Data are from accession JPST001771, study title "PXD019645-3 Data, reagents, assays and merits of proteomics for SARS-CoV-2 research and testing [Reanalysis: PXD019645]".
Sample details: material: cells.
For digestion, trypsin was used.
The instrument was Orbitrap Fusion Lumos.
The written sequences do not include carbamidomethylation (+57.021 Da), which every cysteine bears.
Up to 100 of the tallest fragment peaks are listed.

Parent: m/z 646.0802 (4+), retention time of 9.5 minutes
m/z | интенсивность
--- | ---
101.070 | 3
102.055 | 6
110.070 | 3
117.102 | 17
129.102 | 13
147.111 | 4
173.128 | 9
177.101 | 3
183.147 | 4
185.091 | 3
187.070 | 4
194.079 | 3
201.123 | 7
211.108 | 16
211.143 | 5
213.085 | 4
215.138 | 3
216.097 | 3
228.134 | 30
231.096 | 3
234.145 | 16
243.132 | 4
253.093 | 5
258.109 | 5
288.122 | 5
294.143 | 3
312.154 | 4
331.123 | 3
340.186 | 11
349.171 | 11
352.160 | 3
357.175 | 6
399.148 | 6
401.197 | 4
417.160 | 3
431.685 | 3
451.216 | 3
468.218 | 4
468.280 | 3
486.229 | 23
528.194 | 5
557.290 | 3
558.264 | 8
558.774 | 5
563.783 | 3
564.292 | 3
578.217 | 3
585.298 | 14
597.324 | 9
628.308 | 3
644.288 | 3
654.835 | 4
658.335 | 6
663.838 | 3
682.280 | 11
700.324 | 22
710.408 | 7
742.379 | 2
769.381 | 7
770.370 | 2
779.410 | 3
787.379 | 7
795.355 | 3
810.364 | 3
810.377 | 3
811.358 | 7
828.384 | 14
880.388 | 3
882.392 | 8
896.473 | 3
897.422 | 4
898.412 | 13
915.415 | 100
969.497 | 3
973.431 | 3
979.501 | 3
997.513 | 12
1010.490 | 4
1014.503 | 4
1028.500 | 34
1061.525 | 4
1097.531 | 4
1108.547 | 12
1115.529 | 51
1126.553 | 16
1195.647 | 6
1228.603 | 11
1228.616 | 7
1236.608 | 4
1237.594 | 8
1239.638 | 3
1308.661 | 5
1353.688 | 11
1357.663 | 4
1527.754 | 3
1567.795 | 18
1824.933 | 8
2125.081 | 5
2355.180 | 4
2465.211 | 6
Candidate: VQETGEIKEPLEISISQDVHDSK
Certainty: 99%
Modified residues: none | Molecular formula: C110H181N29O42 | Monoisotopic mass: 2580.2919 Da | Precursor mass error: -0.1 ppm | Intensity explained: 67% | Bond coverage: 17 of 22 | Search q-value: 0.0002 | Neutral mass: 2580.292 Da | Stretches of unproven order: V1-Q2, T4-E6, K8-E9, P10-L11
Annotation: 915.415 -> y8, 1115.529 -> y10, 1028.500 -> y9, 228.134 -> b2, 486.229 -> y4, 700.324 -> y6, 1567.795 -> y14, 211.108 -> b2-17, 234.145 -> y2, 828.384 -> y7, 585.298 -> y5, 129.102 -> y1-18, 1108.547 -> b20-17^2+, 1353.688 -> b12, 349.171 -> y3, 340.186 -> EPL internal, 173.128 -> IS-28 internal, 1824.933 -> y16, 558.264 -> y10^2+, 1228.616 -> y11, 201.123 -> IS internal, 811.358 -> y7-17, 2465.211 -> y22-17, 357.175 -> b3, 102.055 -> imm E, 258.109 -> QE internal, 253.093 -> HD internal, 211.143 -> PL internal, 468.218 -> y4-18, 213.085 -> ET-18 internal, 1014.503 -> b9, 1010.490 -> y9-18, 183.147 -> PL-28 internal, 243.132 -> EI internal, 147.111 -> y1, 187.070 -> GE internal, 1357.663 -> y12, 331.123 -> SQD internal, 215.138 -> EI-28 internal, 644.288 -> b6, 810.377 -> y7-18, 468.280 -> IKEP internal, 110.070 -> imm H, 352.160 -> DVH internal, 417.160 -> ETGE internal, 216.097 -> SQ internal, 231.096 -> ET internal, 101.070 -> imm Q, 742.379 -> y20^3+